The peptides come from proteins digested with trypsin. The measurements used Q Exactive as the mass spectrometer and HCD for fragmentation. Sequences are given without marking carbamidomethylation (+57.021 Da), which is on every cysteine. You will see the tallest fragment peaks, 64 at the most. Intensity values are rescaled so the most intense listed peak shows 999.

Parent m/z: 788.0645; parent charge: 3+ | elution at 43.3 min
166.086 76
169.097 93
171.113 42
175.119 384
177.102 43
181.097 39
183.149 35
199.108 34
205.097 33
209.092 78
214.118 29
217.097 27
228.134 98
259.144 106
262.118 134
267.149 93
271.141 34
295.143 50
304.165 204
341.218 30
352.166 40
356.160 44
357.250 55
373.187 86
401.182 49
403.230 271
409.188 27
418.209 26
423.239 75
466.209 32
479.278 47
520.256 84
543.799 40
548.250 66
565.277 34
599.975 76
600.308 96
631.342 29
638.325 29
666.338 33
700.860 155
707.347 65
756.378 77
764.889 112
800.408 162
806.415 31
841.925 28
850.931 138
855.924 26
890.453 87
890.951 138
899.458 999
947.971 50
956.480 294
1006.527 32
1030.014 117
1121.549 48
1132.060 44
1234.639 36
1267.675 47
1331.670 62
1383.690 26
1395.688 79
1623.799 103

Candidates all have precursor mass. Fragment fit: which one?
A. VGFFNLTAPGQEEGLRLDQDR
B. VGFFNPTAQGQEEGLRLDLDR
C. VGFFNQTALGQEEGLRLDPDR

Answer B: VGFFNPTAQGQEEGLRLDLDR. Matched b and y ions per candidate: 8 for A, 15 for B and 8 for C.

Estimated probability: 0.99
Fragment assignments: 171.113: internal-GL; 175.119: y1+; 177.102: internal-GF-CO; 181.097: internal-PT-H2O; 199.108: internal-PT; 205.097: internal-GF; 262.118: internal-FN; 267.149: internal-FF-CO; 295.143: internal-FF; 304.165: b3+; 352.166: internal-GFF; 403.230: y3+; 409.188: internal-FFN; 466.209: internal-GFFN; 479.278: y8++; 543.799: y9++; 548.250: b5-NH3+; 565.277: b5+; 631.342: y5+; 700.860: y12++; 756.378: y13-NH3++; 764.889: y13++; 800.408: y14++; 841.925: y15-H2O++; 850.931: y15++; 890.453: y16-H2O++; 890.951: y16-NH3++; 899.458: y16++; 947.971: y17-NH3++; 956.480: y17++; 1030.014: y18++; 1132.060: y20++; 1383.690: y12-NH3+